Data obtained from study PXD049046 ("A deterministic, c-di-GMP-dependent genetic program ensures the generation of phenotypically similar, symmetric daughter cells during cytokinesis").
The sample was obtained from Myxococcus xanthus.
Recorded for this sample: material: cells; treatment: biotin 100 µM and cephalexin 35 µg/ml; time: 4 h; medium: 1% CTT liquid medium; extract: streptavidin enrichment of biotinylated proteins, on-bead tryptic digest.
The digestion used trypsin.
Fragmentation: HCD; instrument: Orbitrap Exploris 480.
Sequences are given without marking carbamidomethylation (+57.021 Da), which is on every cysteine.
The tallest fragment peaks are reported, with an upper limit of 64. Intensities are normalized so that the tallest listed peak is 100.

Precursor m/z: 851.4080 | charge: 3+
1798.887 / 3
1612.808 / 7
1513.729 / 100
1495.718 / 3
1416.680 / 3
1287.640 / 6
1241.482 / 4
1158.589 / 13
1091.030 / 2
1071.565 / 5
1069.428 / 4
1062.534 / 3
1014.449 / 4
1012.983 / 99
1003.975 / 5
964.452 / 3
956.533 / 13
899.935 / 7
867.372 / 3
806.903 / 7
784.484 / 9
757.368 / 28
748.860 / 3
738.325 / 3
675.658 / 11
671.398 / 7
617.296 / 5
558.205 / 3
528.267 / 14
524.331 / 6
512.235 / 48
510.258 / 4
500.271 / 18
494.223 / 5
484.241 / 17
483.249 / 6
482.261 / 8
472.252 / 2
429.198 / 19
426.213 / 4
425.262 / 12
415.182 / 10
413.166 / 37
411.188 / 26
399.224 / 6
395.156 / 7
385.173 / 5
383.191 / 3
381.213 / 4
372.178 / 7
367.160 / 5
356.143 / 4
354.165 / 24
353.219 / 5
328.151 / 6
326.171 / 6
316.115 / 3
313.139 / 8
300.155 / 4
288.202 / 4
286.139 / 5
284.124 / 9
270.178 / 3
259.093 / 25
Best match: EELGVPEGEVPEESDGDLFVHLR
Estimated confidence: 0.99
PTMs: none
Molecular formula: C111H170N28O41
Precursor mass error: -2.2 ppm
Residues whose order the peaks leave open: G8-E9, G16-D17, L22-R23
Annotation: 259.093 b2; 284.124 int(PEG); 286.139 int(GEV); 288.202 y2; 300.155 int(ELG); 316.115 int(EGE); 326.171 int(VPE); 354.165 b3-H2O; 356.143 int(PEE); 372.178 b3; 383.191 int(GVPE); 399.224 int(ELGV); 411.188 b4-H2O; 413.166 int(PEGE); 415.182 int(EGEV); 425.262 y3; 429.198 b4; 500.271 a5; 510.258 b5-H2O; 512.235 int(PEGEV); 524.331 y4; 528.267 b5; 558.205 int(PEESD); 671.398 y5; 748.860 y13-NH3(2+); 757.368 y13(2+); 784.484 y6; 806.903 y14(2+); 899.935 y16(2+); 956.533 y8; 964.452 y17(2+); 1003.975 y18-H2O(2+); 1012.983 y18(2+); 1071.565 y9; 1091.030 y20(2+); 1158.589 y10; 1287.640 y11; 1416.680 y12; 1495.718 y13-H2O; 1513.729 y13; 1612.808 y14